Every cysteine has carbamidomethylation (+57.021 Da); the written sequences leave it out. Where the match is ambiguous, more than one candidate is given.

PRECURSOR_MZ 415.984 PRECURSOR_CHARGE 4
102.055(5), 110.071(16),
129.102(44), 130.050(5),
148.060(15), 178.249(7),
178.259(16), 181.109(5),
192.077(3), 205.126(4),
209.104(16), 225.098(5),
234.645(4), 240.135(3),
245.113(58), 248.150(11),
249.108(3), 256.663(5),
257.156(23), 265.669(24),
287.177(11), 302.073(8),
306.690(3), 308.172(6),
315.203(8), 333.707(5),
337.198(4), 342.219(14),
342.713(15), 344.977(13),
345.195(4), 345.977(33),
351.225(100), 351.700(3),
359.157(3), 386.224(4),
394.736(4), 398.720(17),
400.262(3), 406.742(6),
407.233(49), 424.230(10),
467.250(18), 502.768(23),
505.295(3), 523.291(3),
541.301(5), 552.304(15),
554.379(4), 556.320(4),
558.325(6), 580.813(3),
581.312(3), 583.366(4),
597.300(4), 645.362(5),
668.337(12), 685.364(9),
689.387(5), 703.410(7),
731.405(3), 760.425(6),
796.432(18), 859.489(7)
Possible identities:
  KKDSVVAHKAKSHPE [0.99]
PTMs: none
Molecular formula: C72H121N23O22
Bonds covered: 9 of 14
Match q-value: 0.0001
Species: Homo sapiens
Ions assigned:
| m/z | ion |
|---|---|
| 148.060 | y(1) +E |
| 245.113 | y(2) +P |
| 597.300 | y(5) +KSH |
| 668.337 | y(6) +A |
| 796.432 | y(7) +K |
| 398.720 | y(7)^2 |
| 467.250 | y(8)^2 +H |
| 502.768 | y(9)^2 +A |
| 552.304 | y(10)^2 +V |
| 129.102 | b(2)^2 +KK |
| 558.325 | b(5) +DSV |
| 505.295 | b(14)^3 |
| 130.050 | y(1)-18 |
| 541.301 | b(5)-17 |
| 308.172 | int VAH |
| 337.198 | int AHK |
| 424.230 | int AKSH |
| 102.055 | E immonium |
| 110.071 | H immonium |

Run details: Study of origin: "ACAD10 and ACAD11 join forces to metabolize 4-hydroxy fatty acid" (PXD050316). Taxon: Homo sapiens. Sample conditions: material: cell lysate affinity pull-down; extract: anti-HA pull-down. Cleavage enzyme: Glu-C. Instrument: Orbitrap Fusion Lumos, HCD.